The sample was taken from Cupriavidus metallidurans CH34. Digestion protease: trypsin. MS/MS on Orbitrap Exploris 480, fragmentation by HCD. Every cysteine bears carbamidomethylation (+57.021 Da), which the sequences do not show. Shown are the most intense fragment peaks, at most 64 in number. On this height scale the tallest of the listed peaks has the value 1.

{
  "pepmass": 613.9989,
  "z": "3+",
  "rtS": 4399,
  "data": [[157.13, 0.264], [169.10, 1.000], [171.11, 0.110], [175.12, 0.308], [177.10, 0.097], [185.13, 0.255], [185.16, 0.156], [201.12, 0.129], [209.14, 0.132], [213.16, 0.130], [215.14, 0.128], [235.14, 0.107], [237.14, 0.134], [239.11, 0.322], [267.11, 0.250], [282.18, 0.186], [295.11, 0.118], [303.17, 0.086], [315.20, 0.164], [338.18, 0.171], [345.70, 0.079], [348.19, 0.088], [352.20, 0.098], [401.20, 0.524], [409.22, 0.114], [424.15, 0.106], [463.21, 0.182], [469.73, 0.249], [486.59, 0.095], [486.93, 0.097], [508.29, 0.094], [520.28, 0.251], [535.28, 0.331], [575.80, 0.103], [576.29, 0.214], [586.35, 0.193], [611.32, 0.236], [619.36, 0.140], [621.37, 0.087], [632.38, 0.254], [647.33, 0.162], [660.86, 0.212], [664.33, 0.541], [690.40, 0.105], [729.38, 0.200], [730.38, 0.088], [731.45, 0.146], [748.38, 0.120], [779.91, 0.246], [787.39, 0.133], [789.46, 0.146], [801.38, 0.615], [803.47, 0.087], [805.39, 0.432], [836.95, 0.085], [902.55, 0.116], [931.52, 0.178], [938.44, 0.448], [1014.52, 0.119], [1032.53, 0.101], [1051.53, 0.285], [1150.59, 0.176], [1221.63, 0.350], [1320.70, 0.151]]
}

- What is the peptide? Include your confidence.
  PAITHVAVIHHETTTGR
ID confidence: 0.99
Not ruled out: none

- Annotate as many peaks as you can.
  {"175.12": "y(1) +R", "535.28": "y(5)", "664.33": "y(6) +E", "801.38": "y(7) +H", "401.20": "y(7)++", "938.44": "y(8) +H", "469.73": "y(8)++", "1051.53": "y(9) +I", "1150.59": "y(10) +V", "575.80": "y(10)++", "1221.63": "y(11) +A", "611.32": "y(11)++", "1320.70": "y(12) +V", "660.86": "y(12)++", "729.38": "y(13)++ +H", "779.91": "y(14)++ +T", "520.28": "y(14)+++", "169.10": "b(2) +PA", "282.18": "b(3) +I", "619.36": "b(6) +THV", "690.40": "b(7) +A", "345.70": "b(7)++", "789.46": "b(8) +V", "902.55": "b(9) +I", "157.13": "int(AI-CO)", "171.11": "int(VA)", "185.13": "int(AI)", "185.16": "int(VI-CO)", "209.14": "int(HV-CO)", "213.16": "int(VI)", "215.14": "int(IT)", "237.14": "int(HV)", "239.11": "int(TH)", "338.18": "int(THV)", "352.20": "int(ITH)", "409.22": "int(THVA)"}